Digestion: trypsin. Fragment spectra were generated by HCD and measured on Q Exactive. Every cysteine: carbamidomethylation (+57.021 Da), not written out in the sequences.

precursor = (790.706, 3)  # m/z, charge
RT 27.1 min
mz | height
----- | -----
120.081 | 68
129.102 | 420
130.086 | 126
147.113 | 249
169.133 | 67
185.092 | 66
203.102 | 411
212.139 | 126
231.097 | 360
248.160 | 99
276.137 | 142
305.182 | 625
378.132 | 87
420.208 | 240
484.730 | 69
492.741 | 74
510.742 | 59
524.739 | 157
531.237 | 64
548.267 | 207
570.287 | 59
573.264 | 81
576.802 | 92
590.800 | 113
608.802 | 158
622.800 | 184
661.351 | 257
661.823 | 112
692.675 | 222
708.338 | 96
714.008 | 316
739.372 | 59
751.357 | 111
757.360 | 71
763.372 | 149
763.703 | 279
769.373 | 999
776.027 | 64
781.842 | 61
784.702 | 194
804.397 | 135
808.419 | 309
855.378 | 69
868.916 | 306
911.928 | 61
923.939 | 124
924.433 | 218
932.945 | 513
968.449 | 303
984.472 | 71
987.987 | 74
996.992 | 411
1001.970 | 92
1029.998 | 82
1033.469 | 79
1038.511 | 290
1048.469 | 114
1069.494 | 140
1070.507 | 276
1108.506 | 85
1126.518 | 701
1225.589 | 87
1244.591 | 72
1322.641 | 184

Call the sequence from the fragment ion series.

Precursor record: m/z 790.706 | charge 3+ | neutral mass 2369.096 Da.

y-ion ladder, read starting at the C-terminus, from H2O plus a proton (19.018):
y1 147.113: +128.095 = K
y2 248.160: +101.047 = T
y3 305.182: +57.022 = G
y4 420.208: +115.026 = D
y5 548.267: +128.059 = Q
y6 661.351: +113.084 = L/I
y7 808.419: +147.068 = F
y8 968.449: +160.030 = C(+57.02)
y9 1069.494: +101.045 = T
y10 1126.518: +57.024 = G
y11 1225.589: +99.071 = V
y12 1322.641: +97.052 = P
Gap from the last y ion to MH+: 1047.46 = residues not identified by this step

Take a proton (1.007) as the start and read the b series from the N-terminus:
b2 231.097: +230.090 = possibly E + T, or M + V
b3 378.132: +147.035 = M(+15.99)
b? 1048.469: +670.337 = residues not identified by this step
b? 1244.591: +196.122 = possibly P + V

Putting the steps together: [gap 230.090]M(+15.99)[gap 670.337]PVGTCFLQDGTK. This is not a full sequence. Mass does not tell L from I, so L stands for either.

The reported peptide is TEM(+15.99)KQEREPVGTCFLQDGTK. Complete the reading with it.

230.090: TE, 230.090 by calculation
670.337: KQERE, 670.340 by calculation
Total: 2369.099 Da calculated, 2369.096 Da from the precursor.

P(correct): 99%
Peak labels:
120.081 → immonium F
129.102 → y1-H2O+
130.086 → y1-NH3+
147.113 → y1+
203.102 → a2+
231.097 → b2+
248.160 → y2+
276.137 → M(+15.99)K internal
305.182 → y3+
378.132 → b3+
420.208 → y4+
484.730 → y8++
524.739 → b8++
531.237 → y5-NH3+
548.267 → y5+
570.287 → b5-CH4SO+
573.264 → b9++
622.800 → b10++
661.351 → y6+
661.823 → y12++
714.008 → y18+++
769.373 → parent-CH4SO+++
781.842 → b13++
784.702 → parent-H2O+++
804.397 → y14++
808.419 → y7+
855.378 → b14++
868.916 → y15++
911.928 → b15++
923.939 → y16-H2O++
924.433 → y16-NH3++
932.945 → y16++
968.449 → y8+
984.472 → b8-CH4SO+
987.987 → y17-H2O++
996.992 → y17++
1033.469 → b17++
1038.511 → y18-CH4SO++
1048.469 → b8+
1069.494 → y9+
1070.507 → y18++
1108.506 → y10-H2O+
1126.518 → y10+
1225.589 → y11+
1244.591 → b10+
1322.641 → y12+